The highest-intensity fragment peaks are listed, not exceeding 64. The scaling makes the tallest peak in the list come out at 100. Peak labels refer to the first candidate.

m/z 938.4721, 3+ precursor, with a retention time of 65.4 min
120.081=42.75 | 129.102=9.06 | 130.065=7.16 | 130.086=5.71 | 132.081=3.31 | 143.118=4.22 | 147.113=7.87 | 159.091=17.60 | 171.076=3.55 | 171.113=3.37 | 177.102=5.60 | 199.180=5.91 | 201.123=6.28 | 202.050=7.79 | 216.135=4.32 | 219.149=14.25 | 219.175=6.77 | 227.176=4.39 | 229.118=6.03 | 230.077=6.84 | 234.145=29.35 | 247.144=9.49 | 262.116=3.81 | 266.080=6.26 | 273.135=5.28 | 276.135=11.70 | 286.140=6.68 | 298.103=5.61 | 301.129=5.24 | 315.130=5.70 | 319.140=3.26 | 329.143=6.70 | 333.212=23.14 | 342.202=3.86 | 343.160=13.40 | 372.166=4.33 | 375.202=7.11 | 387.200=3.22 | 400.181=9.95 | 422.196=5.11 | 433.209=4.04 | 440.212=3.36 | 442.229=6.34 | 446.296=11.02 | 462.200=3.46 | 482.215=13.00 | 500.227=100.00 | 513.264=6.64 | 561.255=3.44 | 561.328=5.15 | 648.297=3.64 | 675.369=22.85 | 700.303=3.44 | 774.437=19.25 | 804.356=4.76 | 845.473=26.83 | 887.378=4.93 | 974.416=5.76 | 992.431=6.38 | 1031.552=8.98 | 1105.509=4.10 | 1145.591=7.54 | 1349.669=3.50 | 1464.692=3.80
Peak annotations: [(147.113, "y1 +K"), (234.145, "y2 +S"), (333.212, "y3 +V"), (446.296, "y4 +I"), (561.328, "y5 +D"), (675.369, "y6 +N"), (774.437, "y7 +V"), (845.473, "y8 +A"), (1031.552, "y9 +W"), (1145.591, "y10 +N"), (247.144, "b2 +VF"), (375.202, "b3 +Q"), (648.297, "b6 +GES"), (129.102, "y1-H2O"), (130.086, "y1-NH3"), (216.135, "y2-H2O"), (804.356, "b8-H2O"), (992.431, "b10-H2O"), (1105.509, "b11-H2O"), (219.149, "a2"), (143.118, "int. AV-CO"), (171.113, "int. AV"), (199.180, "int. II-CO"), (201.123, "int. SI"), (227.176, "int. II"), (229.118, "int. LD"), (230.077, "int. ND"), (262.116, "int. FN"), (273.135, "int. NW-CO"), (276.135, "int. FQ"), (286.140, "int. LDG"), (301.129, "int. NW"), (315.130, "int. QGE"), (319.140, "int. GFN"), (329.143, "int. VND"), (342.202, "int. ILD"), (343.160, "int. NDI"), (372.166, "int. NWA"), (400.181, "int. AVND"), (433.209, "int. LDGF"), (442.229, "int. VNDI"), (462.200, "int. FQGE"), (120.081, "F immonium"), (159.091, "W immonium")]
Sequences that fit: {"VFQGESSSTSIILDGFNWAVNDIVSK": "very high, 99%"}
Modifications: none
Theoretical neutral mass: 2812.3919 Da
Precursor mass error: +0.9 ppm
Cleavages seen: 13 of 25
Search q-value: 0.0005
Precursor neutral mass: 2812.394 Da
Order not fixed by the main ion series: V1-F2, G4-S6, S7-F16

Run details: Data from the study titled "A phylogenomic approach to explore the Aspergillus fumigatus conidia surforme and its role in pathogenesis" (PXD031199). Sample conditions: material: conidial surface peptides (trypsin shaving); medium: potato dextrose agar. Digestion: trypsin. Instrument = Q Exactive HF.